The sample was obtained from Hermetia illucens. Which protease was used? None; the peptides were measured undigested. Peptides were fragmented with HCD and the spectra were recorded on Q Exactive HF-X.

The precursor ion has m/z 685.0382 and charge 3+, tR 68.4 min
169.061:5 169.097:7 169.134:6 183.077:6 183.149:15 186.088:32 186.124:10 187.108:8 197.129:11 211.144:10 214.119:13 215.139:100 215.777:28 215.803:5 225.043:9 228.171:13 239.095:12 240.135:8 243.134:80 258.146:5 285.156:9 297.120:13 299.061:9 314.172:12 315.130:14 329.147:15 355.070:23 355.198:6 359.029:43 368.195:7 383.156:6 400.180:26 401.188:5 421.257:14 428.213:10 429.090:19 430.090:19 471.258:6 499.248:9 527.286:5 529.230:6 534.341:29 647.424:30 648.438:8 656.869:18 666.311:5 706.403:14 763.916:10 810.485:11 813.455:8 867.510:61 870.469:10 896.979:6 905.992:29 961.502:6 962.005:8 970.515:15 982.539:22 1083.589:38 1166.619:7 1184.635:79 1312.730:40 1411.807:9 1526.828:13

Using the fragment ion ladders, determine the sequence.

Precursor m/z = 685.0382, charge = 3+, neutral mass = 2052.093 Da.

The y ions, taken from the C-terminus, build up from water plus a proton (19.018):
y? 421.257: +402.239 = an unread stretch
y? 534.341: +113.084 = L/I
y? 647.424: +113.083 = L/I
y? 810.485: +163.061 = Y
y? 867.510: +57.025 = G
y? 982.539: +115.029 = D
y? 1083.589: +101.050 = T
y? 1184.635: +101.046 = T
y? 1312.730: +128.095 = K
y? 1411.807: +99.077 = V
y? 1526.828: +115.021 = D
End of the y ladder to MH+: 526.27 = an unread stretch

Beginning at a proton (1.007), read the b ions from the N-terminus:
b2 243.134: +242.127 = a gap that fits E + L/I, or K + N (order open)
b3 314.172: +71.038 = A
b4 428.213: +114.041 = N
b5 527.286: +99.073 = V
b? 970.515: +443.229 = an unread stretch

Putting the steps together: <gap 242.127>ANVDVKTTDGYLL<gap 402.239>. This is not a full sequence. L stands for leucine or isoleucine, which have the same mass.

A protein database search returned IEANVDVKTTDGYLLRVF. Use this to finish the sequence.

- IE: calculated 242.127, observed 242.127
- RVF: calculated 402.238, observed 402.239
The peptide's calculated mass is 2052.089 Da.

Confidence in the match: 0.99
Interpreted peaks:
215.139	a2
243.134	b2
1184.635	y10
867.510	y7
1312.730	y11
1083.589	y9
186.088	int. AN
647.424	y5
534.341	y4
905.992	y16++
982.539	y8
656.869	y11++
970.515	b9
329.147	int. NVD
421.257	y3
706.403	y12++
315.130	int. EAN
228.171	int. VK
297.120	int. EAN-H2O
1526.828	y13
214.119	int. NV
314.172	b3
810.485	y6
870.469	y15++
428.213	b4
763.916	y13++
186.124	int. NV-CO
285.156	int. ANV
1411.807	y12
962.005	y17-NH3++
813.455	y14++
1166.619	y10-H2O
961.502	y17-H2O++
896.979	y16-H2O++
527.286	b5